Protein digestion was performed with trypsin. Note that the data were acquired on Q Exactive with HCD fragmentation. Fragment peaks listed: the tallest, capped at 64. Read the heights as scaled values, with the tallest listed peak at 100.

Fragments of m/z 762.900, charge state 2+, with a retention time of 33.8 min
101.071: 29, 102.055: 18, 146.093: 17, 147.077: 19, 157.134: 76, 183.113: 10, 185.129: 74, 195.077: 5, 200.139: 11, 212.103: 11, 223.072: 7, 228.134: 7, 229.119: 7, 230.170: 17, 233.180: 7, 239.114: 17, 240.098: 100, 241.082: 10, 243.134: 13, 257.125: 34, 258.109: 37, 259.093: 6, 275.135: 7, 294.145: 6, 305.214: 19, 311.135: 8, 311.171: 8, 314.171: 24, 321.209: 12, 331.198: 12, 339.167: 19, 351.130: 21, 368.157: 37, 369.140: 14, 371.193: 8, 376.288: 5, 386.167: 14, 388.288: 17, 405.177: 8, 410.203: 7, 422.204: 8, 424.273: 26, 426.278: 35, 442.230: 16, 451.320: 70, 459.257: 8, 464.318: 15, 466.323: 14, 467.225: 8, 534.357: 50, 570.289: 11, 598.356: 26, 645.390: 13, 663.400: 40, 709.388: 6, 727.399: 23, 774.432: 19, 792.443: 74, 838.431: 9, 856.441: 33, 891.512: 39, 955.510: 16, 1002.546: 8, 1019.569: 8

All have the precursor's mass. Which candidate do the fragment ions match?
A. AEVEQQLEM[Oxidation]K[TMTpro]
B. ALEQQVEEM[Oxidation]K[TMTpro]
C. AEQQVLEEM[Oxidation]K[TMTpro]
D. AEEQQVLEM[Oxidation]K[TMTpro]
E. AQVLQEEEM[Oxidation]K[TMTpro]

It is B, ALEQQVEEM[Oxidation]K[TMTpro].

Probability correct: 99%
Interpreted peaks: 157.134 -> a2 | 792.443 -> y4-64 | 185.129 -> b2 | 451.320 -> y1 | 534.357 -> y2-64 | 663.400 -> y3-64 | 891.512 -> y5-64 | 368.157 -> EQQ-18 internal | 856.441 -> y4 | 101.071 -> imm Q | 598.356 -> y2 | 314.171 -> b3 | 727.399 -> y3 | 305.214 -> intact tag | 102.055 -> imm E | 955.510 -> y5 | 442.230 -> b4 | 386.167 -> EQQ internal | 570.289 -> b5 | 838.431 -> y4-18 | 1019.569 -> y6-64 | 371.193 -> LEQ internal | 709.388 -> y3-18